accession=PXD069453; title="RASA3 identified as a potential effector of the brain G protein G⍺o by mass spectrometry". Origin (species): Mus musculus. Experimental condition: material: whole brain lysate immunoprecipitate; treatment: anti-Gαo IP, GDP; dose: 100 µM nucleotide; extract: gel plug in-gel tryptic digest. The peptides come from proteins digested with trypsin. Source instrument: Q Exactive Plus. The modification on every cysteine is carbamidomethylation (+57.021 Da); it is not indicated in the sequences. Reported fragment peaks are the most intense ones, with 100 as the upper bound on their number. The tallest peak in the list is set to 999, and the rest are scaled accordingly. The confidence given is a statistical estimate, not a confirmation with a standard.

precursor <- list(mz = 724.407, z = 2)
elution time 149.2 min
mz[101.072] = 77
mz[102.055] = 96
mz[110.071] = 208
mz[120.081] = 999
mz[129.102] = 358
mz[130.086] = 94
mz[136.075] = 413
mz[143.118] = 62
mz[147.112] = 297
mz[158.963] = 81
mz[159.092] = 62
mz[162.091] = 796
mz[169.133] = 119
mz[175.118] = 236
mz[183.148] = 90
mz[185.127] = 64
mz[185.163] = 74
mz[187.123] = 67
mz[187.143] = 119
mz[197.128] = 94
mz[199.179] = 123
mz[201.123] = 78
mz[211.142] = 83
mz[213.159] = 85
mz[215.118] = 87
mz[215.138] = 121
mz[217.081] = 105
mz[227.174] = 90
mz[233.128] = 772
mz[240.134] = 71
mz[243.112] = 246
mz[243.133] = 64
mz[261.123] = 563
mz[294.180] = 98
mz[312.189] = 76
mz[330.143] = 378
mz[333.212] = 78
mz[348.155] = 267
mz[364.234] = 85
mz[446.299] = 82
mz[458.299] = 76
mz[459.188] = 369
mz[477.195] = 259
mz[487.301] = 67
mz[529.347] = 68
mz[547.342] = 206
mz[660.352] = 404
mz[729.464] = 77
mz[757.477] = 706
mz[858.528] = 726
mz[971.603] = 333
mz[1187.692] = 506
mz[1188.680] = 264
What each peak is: 102.06 immonium E; 120.08 immonium F; 129.10 y1-H2O; 130.09 y1-NH3; 147.11 y1; 162.09 a1; 183.15 PI-CO internal; 187.14 IT-CO internal; 197.13 IT-H2O internal; 201.12 IS internal; 211.14 PI internal; 215.14 IT internal; 217.08 SE internal; 233.13 a2; 243.11 b2-H2O; 243.13 EI internal; 261.12 b2; 294.18 ITP-H2O internal; 312.19 ITP internal; 330.14 b3-H2O; 333.21 y3; 348.16 b3; 446.30 y4; 459.19 b4-H2O; 477.20 b4; 547.34 y5; 757.48 y7; 858.53 y8; 971.60 y9; 1187.69 y11
Suggested sequence: (+42.01)-FASEITPITISVK
Est. probability: 0.85
Mods: acetylation on the N-terminus
Elemental formula: C67H110N14O21
Calculated monoisotopic mass: 1446.7970 Da
Share of listed intensity explained: 75%
Bond coverage: 9 of 12
Source protein: Acetyl-CoA acetyltransferase, mitochondrial (Acat1, Q8QZT1)
Location: 228-240
Protein's organism: Mus musculus
Precursor neutral mass: 1446.799 Da